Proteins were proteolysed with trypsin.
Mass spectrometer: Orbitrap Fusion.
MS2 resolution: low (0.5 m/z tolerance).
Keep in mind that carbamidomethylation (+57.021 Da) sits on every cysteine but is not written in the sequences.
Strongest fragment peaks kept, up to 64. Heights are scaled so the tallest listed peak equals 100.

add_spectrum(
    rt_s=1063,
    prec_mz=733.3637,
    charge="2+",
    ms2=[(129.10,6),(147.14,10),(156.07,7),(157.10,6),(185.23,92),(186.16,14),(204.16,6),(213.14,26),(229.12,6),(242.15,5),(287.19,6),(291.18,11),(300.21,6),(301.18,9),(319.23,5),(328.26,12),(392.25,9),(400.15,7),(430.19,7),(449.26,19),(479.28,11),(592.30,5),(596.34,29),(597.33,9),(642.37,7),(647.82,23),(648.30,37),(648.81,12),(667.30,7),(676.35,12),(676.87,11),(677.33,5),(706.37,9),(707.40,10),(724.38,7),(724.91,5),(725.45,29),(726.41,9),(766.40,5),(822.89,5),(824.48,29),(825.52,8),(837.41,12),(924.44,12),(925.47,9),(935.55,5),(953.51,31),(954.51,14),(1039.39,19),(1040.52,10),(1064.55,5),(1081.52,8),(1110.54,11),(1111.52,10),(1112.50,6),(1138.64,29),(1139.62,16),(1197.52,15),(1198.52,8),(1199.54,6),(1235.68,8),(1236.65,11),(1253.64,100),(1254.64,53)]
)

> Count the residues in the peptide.
Residue count: 14.

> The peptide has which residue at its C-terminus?
K = lysine.

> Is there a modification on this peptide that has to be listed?
No modifications to list.

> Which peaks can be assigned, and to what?
147.14 y1 +K | 204.16 y2 +G | 291.18 y3 +S | 392.25 y4 +T | 449.26 y5 +G | 596.34 y6 +F | 725.45 y7 +E | 824.48 y8 +V | 953.51 y9 +E | 1081.52 y10 +Q | 1138.64 y11 +G | 1253.64 y12 +D | 213.14 b2 +VI | 328.26 b3 +D | 642.37 b6 +GQE | 129.10 y1-H2O | 707.40 y7-H2O | 935.55 y9-H2O | 1064.55 y10-NH3 | 1235.68 y12-H2O | 1236.65 y12-NH3 | 185.23 a2 | 300.21 a3 | 597.33 y6 M+1 | 726.41 y7 M+1 | 825.52 y8 M+1 | 954.51 y9 M+1 | 1139.62 y11 M+1 | 1254.64 y12 M+1

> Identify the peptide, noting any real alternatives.
1. VIDGQEVEFGTSGK | 0.99

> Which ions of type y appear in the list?
y1, y2, y3, y4, y5, y6, y7, y8, y9, y10, y11 and y12.

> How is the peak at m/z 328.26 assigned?
m/z 328.26 represents b3, namely the first 3 residues (VID), charge 1+.

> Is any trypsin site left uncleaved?
No, none.

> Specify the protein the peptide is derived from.
DUF3179 domain-containing protein (Nmar_1096, A9A4L4), residues 149 to 162.